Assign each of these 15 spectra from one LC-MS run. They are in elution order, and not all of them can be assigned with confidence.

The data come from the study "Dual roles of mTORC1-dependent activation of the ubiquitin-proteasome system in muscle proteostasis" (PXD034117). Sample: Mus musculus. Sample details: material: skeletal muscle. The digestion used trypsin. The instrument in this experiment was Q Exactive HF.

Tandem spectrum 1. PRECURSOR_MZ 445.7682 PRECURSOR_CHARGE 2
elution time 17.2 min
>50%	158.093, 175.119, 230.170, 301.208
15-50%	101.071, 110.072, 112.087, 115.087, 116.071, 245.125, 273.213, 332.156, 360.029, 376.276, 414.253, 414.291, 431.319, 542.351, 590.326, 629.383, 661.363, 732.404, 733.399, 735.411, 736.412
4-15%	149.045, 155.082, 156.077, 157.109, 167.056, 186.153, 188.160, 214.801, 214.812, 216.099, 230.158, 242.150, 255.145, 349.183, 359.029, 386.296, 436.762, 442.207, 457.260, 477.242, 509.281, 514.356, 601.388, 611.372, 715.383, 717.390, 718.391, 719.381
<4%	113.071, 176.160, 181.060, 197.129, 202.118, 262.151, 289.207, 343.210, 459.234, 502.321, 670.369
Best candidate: none found

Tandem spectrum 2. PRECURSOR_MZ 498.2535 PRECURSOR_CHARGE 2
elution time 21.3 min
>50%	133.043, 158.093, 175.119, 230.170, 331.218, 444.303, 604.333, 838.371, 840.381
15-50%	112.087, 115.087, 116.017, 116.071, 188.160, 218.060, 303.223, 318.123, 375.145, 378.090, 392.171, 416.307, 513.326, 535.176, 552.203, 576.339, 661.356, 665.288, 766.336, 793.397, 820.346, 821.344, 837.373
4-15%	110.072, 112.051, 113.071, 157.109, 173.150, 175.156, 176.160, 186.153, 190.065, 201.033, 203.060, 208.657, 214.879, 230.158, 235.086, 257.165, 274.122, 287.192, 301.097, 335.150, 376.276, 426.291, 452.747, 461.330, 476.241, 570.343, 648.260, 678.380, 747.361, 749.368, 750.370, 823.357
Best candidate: (+229.16)-GSTAGGC(+57.02)R via the M+1 peak (30%)
Ion assignments: 175.119 [y1], 335.150 [y2], 392.171 [y3], 287.192 [b1], 157.109 [y1-H2O], 158.093 [y1-NH3], 318.123 [y2-NH3], 375.145 [y3-NH3], 112.087 [R-NH3 immonium], 133.043 [C(cam) immonium], 230.170 [tag ion]

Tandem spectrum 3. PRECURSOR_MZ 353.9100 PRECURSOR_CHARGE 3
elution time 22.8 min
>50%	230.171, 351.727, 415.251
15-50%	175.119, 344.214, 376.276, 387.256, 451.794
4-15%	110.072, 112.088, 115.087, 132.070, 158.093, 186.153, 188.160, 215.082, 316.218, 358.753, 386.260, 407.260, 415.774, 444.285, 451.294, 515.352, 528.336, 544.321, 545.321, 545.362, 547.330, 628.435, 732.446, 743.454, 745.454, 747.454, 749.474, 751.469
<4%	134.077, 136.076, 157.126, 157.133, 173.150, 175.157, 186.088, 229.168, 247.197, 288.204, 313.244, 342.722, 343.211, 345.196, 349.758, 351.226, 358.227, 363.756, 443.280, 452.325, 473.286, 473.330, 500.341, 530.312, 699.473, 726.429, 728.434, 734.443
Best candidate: no reliable match

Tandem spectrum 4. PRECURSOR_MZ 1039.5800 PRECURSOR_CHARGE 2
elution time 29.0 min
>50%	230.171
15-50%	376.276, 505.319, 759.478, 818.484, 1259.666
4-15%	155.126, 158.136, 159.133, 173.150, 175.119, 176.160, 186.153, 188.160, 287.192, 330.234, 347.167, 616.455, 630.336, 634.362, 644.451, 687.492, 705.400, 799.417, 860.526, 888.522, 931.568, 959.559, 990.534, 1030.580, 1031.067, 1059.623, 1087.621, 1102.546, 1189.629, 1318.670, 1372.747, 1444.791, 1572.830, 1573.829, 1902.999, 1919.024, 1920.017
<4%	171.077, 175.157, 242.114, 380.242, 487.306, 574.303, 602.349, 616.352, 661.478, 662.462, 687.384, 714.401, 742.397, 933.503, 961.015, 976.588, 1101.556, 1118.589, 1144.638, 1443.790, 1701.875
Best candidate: unassigned

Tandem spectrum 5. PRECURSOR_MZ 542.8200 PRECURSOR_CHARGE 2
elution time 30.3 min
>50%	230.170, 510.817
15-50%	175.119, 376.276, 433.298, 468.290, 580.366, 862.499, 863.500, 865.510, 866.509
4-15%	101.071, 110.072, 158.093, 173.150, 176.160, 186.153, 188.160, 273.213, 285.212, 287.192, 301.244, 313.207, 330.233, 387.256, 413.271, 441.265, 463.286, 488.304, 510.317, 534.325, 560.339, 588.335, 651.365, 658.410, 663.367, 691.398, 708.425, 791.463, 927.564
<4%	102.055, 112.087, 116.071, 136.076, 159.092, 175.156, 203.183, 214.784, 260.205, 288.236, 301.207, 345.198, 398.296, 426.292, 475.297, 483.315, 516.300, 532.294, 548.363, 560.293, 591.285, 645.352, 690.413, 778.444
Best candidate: none found

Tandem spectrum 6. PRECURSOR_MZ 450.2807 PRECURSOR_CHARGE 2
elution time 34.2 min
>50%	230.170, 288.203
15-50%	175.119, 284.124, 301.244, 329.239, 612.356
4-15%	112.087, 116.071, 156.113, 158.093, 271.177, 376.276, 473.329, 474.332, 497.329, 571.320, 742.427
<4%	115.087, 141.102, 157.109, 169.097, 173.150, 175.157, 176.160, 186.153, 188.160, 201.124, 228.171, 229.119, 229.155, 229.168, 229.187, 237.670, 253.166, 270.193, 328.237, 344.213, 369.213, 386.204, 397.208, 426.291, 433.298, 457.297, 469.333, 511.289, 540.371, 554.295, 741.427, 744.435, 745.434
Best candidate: none found

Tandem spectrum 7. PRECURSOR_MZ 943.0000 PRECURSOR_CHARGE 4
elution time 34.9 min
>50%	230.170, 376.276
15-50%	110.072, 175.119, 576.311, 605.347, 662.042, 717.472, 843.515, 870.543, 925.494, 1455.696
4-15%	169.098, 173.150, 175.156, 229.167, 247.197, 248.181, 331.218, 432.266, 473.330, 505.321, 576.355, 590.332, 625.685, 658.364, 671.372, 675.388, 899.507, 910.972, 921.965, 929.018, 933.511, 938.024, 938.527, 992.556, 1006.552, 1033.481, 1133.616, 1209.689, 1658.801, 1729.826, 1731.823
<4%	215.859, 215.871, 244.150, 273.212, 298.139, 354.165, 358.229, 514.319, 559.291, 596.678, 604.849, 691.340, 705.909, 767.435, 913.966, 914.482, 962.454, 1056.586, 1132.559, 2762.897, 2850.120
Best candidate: (+229.16)-K(+229.16)ESGTGDK(+229.16)PEASHVPAEGATVENVDQATTR (90%)
From protein: AP-4 complex subunit epsilon-1 (Ap4e1, Q80V94) | Stretches of unproven order: K1-D7, K8-A11, P15-T20, E22-V24, Q26-T29
Ion assignments: 175.119 [y1], 576.311 [y5], 691.340 [y6], 1033.481 [y9], 1132.559 [y10], 1658.801 [y16], 1133.616 [b7], 596.678 [b11+++], 938.024 [b12++], 625.685 [b12+++], 1006.552 [b13++], 671.372 [b13+++], 559.291 [y5-NH3], 929.018 [b12-H2O++], 298.139 [PEA internal], 110.072 [H immonium], 230.170 [tag ion], 938.527 [b12++ isotope]

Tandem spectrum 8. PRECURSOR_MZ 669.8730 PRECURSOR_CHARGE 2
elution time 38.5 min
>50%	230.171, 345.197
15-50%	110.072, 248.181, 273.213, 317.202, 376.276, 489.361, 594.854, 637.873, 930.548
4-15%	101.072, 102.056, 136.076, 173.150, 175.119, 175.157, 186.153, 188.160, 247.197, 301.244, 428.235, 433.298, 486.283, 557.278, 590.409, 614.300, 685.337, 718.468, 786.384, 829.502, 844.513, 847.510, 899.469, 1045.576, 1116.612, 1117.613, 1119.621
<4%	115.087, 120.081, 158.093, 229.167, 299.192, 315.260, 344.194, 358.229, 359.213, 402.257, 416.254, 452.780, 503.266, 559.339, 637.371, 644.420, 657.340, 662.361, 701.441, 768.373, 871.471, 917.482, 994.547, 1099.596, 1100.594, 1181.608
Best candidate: unassigned

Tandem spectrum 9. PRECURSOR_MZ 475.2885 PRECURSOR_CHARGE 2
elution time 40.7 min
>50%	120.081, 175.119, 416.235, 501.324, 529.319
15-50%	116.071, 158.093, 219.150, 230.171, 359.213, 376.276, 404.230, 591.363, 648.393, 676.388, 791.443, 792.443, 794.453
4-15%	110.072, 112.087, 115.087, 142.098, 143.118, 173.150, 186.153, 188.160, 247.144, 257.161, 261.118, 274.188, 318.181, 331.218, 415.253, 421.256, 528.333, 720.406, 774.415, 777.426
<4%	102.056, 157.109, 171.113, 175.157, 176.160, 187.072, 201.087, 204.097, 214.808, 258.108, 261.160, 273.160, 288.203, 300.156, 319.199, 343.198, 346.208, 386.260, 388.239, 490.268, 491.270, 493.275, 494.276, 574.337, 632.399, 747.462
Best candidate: no reliable match

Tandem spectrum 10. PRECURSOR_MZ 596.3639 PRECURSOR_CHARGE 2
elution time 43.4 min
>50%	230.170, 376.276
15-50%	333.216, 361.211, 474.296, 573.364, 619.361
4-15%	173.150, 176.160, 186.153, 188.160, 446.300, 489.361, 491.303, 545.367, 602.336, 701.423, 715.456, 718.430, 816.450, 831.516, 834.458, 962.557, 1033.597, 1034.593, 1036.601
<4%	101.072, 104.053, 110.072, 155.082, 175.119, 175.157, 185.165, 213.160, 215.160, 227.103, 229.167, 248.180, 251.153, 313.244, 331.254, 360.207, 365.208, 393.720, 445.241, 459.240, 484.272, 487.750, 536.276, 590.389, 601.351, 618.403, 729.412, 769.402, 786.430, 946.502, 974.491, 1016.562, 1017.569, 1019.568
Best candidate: not identified

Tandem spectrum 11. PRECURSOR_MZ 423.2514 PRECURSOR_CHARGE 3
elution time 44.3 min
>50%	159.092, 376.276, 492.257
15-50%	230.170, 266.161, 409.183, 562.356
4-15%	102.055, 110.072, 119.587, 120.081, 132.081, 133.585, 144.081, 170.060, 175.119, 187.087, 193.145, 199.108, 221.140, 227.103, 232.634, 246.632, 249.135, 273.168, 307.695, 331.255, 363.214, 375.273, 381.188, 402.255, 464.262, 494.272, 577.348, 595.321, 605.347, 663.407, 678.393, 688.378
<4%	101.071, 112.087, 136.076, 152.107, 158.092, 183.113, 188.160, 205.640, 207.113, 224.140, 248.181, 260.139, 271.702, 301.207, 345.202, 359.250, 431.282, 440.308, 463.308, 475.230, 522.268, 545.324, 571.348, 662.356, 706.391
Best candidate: (+229.16)-DFLTEGK(+229.16) (40%)
Ion assignments: 376.276 [y1], 345.202 [b1], 492.257 [b2], 605.347 [b3], 706.391 [b4], 359.250 [y1-NH3], 688.378 [b4-H2O], 464.262 [a2], 577.348 [a3], 102.055 [E immonium], 120.081 [F immonium], 230.170 [tag ion]

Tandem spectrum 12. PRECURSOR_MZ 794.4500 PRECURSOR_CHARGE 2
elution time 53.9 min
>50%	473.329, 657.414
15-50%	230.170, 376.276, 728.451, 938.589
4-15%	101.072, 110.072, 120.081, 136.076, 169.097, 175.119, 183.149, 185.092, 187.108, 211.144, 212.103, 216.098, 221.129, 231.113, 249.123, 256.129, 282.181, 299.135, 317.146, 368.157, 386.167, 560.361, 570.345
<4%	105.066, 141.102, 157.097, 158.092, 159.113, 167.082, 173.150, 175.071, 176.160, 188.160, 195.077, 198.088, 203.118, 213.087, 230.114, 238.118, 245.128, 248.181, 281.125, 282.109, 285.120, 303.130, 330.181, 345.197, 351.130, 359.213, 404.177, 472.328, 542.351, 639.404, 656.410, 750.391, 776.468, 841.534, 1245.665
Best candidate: no peptide assigned

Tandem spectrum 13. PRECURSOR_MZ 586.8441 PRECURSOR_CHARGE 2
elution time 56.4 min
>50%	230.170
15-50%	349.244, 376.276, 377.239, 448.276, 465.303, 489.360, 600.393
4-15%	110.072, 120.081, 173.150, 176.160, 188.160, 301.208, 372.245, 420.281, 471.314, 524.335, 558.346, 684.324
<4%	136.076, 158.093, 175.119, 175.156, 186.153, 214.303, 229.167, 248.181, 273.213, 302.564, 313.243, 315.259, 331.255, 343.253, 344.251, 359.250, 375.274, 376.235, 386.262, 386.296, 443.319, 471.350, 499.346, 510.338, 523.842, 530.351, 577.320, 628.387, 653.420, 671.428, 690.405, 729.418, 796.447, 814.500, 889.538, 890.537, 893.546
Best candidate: no reliable match

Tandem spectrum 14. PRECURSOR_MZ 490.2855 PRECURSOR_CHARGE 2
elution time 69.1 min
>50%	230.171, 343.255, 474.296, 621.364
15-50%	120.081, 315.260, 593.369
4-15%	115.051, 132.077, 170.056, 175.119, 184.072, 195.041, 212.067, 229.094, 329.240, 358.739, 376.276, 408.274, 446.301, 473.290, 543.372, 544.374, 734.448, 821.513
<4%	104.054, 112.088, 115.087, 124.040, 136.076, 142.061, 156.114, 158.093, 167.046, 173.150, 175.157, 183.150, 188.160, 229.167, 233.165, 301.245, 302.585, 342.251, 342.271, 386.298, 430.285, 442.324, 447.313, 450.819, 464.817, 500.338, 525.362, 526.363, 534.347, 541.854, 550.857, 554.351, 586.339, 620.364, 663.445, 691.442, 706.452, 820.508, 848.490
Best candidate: unknown

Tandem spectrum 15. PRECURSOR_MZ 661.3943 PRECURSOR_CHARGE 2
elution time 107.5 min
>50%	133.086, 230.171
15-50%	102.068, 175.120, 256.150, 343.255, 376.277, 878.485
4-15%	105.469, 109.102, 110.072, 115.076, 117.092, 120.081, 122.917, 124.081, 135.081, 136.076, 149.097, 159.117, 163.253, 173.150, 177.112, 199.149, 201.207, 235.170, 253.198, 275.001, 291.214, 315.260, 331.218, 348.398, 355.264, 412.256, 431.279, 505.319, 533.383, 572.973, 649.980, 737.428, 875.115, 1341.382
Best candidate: no confident match